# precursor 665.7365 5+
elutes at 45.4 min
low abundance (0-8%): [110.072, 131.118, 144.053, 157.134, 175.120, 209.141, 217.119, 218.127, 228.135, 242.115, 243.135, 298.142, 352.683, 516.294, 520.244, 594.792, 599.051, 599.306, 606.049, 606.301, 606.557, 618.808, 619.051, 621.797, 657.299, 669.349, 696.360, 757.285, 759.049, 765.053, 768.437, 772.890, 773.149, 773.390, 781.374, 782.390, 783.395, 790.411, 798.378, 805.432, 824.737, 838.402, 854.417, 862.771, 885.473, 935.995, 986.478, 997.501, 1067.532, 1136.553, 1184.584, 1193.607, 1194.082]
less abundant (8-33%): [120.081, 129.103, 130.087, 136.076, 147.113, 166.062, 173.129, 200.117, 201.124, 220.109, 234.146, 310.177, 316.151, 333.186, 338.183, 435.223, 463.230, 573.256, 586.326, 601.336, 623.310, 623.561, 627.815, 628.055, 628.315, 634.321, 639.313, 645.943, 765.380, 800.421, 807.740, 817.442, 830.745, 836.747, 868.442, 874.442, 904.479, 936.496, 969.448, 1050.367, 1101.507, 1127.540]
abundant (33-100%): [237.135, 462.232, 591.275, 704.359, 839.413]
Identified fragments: 591.275 (y_5+), 704.359 (y_6+), 237.135 (b_2+), 462.232 (y_4+), 836.747 (b_21+++), 800.421 (y_13++), 904.479 (y_8+), 333.186 (y_3+), 120.081 (immonium F), 338.183 (b_3+), 817.442 (y_7+), 807.740 (b_20+++), 936.496 (y_16++ isotope), 874.442 (b_22+++), 110.072 (immonium H), 352.683 (y_6++), 657.299 (b_6+), 783.395 (internal-PRQWQS), 175.120 (y_1+), 935.995 (y_16++), 1193.607 (y_20-NH3++), 599.306 (internal-RQWQ), 765.053 (b_19+++), 209.141 (a_2+), 885.473 (y_15++), 696.360 (internal-PRQWQ), 854.417 (b_15-H2O++)
Leading candidate: VHTGFDQHEQKFTGLPRQWQSLIEESAR
Confidence in the match: 0.99
Theoretical neutral mass: 3323.6436 Da | Precursor error: +0.8 ppm | Intensity explained: 40% | Bond coverage: 14 of 27 | Source protein: Serine/threonine-protein kinase PAK 4 (PAK4, O96013) | Location: 21-48 | Neutral mass: 3323.646 Da

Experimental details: Organism(s): Homo sapiens. The proteins were cleaved with trypsin. Method used for fragmentation: HCD.